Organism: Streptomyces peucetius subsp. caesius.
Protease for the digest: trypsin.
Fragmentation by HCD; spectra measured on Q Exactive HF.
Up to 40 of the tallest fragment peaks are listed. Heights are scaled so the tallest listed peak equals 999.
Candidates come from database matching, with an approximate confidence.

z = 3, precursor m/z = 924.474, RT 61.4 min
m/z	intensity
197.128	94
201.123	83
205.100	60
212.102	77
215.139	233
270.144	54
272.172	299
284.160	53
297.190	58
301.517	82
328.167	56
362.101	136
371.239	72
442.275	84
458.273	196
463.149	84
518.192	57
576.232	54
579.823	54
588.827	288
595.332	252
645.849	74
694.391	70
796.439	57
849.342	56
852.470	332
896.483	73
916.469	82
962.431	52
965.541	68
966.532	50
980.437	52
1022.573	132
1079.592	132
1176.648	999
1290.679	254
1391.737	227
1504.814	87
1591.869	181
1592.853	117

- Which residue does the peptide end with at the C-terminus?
  Arginine (R).

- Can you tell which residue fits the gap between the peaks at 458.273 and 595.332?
  With a residue mass of 137.059, histidine (H) matches the gap of 137.059.

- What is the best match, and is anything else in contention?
  1. LTMDDFTGVTVSLTNPGGLGTVHSVPR (prob. 99%)

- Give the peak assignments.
  b2-18 197.128 | int. VT 201.123 | int. NP 212.102 | b2 215.139 | y2 272.172 | int. SVP 284.160 | b3-18 328.167 | int. MDD 362.101 | y3 371.239 | y4 458.273 | int. TMDD 463.149 | b5 576.232 | y12-18^2 579.823 | y12^2 588.827 | y5 595.332 | y13^2 645.849 | y6 694.391 | y16^2 796.439 | y8 852.470 | y18^2 896.483 | b9-18 962.431 | y9 965.541 | b9 980.437 | y10 1022.573 | y11 1079.592 | y12 1176.648 | y13 1290.679 | y14 1391.737 | y15 1504.814 | y16 1591.869